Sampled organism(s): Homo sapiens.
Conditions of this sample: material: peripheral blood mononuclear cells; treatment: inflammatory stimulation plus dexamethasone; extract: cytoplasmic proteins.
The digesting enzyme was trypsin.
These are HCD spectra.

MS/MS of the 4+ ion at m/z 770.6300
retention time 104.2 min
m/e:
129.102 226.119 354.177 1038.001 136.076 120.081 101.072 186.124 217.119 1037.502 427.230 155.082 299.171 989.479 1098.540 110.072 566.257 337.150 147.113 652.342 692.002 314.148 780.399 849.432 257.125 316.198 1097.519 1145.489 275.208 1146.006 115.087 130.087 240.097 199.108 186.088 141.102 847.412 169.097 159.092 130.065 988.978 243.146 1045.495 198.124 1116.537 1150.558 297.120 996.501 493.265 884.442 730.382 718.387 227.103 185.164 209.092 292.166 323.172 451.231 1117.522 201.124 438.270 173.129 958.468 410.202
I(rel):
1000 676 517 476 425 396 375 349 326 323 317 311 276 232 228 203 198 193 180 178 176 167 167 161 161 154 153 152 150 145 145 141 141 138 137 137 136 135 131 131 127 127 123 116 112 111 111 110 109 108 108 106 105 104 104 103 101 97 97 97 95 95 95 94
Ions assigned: y1 at 147.113; y2 at 275.208; y3 at 438.270; y5 at 730.382; y7 at 1045.495; y8 at 1116.537; y15 2+ at 988.978; y16 2+ at 1037.502; y16 3+ at 692.002; b3 at 299.171; b4 at 427.230; b6 at 652.342; b7 at 780.399; y1-H2O at 129.102; y1-NH3 at 130.087; b4-NH3 at 410.202; int PGA at 226.119; int GQQ at 314.148; int PPQ at 323.172; int QQP at 354.177; int PQQP at 451.231; int PPQQD at 566.257; imm Q at 101.072; imm Y at 136.076; imm W at 159.092; y15 2+ 13C at 989.479; y16 2+ 13C at 1038.001
First choice: IGQQPQQPGAPPQQDYTKAWEEYYKK isolated at M+1 - good, 85%
Matched intensity: 55%
Backbone bonds with an ion: 12 of 25
Species: Homo sapiens
Residues the ladder does not order: I1-Q3, P5-Q6, P8-A10, P12-K18, W20-E21, E22-Y23